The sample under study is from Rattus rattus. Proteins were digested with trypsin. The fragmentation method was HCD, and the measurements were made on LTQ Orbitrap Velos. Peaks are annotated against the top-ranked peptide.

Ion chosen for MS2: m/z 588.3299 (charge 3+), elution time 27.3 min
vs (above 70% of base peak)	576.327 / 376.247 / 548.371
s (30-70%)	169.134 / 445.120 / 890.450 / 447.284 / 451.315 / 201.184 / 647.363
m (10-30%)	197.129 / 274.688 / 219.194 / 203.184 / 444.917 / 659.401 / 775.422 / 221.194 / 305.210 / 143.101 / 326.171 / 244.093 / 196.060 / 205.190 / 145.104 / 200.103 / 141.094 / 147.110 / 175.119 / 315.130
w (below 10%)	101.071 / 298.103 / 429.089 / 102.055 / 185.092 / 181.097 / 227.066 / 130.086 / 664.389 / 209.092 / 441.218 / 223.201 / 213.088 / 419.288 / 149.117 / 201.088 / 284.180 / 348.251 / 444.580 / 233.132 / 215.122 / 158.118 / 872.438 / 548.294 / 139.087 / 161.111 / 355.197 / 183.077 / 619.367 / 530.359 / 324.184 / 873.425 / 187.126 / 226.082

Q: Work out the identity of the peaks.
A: 101.07: Q immonium | 102.06: E immonium | 169.13: PV-CO internal | 183.08: AE-H2O internal | 185.09: DP-CO internal | 197.13: PV internal | 200.10: AQ internal | 201.09: AE internal | 213.09: DP internal | 244.09: QD internal | 274.69: y2++ | 305.21: intact tag | 315.13: AQD internal | 326.17: PVE internal | 348.25: a1+ | 376.25: b1+ | 419.29: a2+ | 447.28: b2+ | 451.32: y1+ | 530.36: y2-H2O+ | 548.37: y2+ | 576.33: b3+ | 619.37: a4+ | 647.36: b4+ | 659.40: y3-H2O+ | 775.42: b5+ | 872.44: b6-H2O+ | 873.43: b6-NH3+ | 890.45: b6+

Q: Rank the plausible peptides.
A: [iTRAQ8plex]-AAEAQDPVEPK[iTRAQ8plex]
Match probability: 99%
Other candidates: none close